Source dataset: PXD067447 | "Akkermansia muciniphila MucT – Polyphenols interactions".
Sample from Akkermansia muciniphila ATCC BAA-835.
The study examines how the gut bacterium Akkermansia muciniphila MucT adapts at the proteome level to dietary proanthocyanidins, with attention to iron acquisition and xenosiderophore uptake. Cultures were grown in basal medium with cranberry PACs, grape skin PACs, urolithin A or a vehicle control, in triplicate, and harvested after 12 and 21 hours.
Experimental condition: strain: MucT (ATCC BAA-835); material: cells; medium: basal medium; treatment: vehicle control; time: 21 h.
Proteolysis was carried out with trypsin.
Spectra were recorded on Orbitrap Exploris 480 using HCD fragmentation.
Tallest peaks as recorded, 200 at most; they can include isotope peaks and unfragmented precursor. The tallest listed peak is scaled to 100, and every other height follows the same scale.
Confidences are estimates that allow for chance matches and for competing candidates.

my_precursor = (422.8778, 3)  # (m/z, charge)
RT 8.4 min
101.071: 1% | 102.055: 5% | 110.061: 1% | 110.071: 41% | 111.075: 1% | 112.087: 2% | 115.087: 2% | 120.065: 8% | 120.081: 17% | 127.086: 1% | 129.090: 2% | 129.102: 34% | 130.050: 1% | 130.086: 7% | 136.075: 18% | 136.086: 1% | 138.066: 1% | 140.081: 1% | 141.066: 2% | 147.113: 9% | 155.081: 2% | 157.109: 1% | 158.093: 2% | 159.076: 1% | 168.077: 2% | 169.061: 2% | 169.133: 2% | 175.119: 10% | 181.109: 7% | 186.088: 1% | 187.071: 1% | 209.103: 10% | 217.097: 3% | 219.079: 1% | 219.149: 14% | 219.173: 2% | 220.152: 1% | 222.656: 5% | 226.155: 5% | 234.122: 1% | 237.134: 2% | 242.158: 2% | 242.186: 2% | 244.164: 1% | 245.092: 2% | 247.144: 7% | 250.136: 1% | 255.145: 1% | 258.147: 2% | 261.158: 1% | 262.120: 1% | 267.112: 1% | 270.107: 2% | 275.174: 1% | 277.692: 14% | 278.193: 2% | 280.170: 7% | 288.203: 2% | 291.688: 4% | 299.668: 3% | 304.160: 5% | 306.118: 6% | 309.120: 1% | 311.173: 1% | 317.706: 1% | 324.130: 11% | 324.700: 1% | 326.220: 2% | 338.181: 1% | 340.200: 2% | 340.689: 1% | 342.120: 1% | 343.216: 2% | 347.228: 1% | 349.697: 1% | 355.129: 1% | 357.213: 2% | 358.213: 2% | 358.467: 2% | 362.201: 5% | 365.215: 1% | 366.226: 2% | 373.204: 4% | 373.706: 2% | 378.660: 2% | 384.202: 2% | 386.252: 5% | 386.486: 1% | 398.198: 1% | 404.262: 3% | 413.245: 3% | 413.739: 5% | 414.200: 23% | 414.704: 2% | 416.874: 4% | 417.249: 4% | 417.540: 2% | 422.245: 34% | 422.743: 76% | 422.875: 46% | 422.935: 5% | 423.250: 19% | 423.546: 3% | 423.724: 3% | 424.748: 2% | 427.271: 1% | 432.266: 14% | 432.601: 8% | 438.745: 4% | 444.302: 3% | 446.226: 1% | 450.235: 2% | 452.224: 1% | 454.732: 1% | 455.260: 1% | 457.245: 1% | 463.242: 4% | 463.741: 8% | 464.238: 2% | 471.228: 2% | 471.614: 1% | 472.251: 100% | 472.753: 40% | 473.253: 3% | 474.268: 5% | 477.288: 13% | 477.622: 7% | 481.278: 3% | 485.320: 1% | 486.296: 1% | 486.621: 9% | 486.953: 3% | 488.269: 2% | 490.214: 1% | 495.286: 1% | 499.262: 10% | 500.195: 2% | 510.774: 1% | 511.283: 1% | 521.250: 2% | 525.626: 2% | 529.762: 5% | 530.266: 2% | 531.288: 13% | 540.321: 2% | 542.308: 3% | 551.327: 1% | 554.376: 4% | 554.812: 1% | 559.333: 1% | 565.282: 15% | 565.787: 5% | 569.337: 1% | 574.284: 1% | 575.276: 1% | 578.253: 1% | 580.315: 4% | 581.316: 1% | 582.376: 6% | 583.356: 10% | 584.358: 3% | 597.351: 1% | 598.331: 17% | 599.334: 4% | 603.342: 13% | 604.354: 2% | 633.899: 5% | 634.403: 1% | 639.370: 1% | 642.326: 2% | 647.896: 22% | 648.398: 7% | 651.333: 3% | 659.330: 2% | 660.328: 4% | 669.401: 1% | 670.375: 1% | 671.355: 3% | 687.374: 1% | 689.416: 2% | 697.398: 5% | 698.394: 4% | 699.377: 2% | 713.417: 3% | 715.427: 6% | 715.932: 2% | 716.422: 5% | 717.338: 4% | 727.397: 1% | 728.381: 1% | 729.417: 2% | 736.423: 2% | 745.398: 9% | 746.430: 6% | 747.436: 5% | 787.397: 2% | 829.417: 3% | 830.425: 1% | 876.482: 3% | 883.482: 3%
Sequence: HADPGTEDRLR
Estimated confidence: 98%
Modified residues: none
Theoretical neutral mass: 1265.6113 Da
Error: +0.2 ppm
Explained intensity: 33%
Backbone bonds with an ion: 7 of 10
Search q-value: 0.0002
Taxon: Akkermansia muciniphila
Order taken from the database: P4-E7
Assignments:
y8 2+	472.251
p 3+	422.875
imm. H	110.071
y8 2+ isotope	472.753
y10 2+	565.282
b3	324.130
y1	175.119
b2	209.103
y8-NH3 2+	463.741
y4 2+	280.170
a2	181.109
b3-H2O	306.118
imm. E	102.055
y10 2+ isotope	565.787
y3 2+	222.656
y9 2+	529.762
y8-H2O 2+	463.242
p-H2O 3+	416.874
y8 2+ 2nd isotope	473.253
y7-NH3	829.417
y4-NH3	542.308
y3	444.302
y1-NH3	158.093
y9 2+ isotope	530.266
int(PGTED)	500.195
y2	288.203
y9-NH3 2+	521.250
imm. R-NH3	112.087
int(DPG)	270.107
imm. H isotope	111.075
b9 2+	490.214
y4	559.333
y1-H2O	157.109
y7-NH3 isotope	830.425
Likely co-fragmented peptide: VFVHTNK/2 at m/z 422.74, with y1 147.113, b2 247.144, y2 261.158, y3 362.201, y4 499.262, y5 598.331, y6 745.398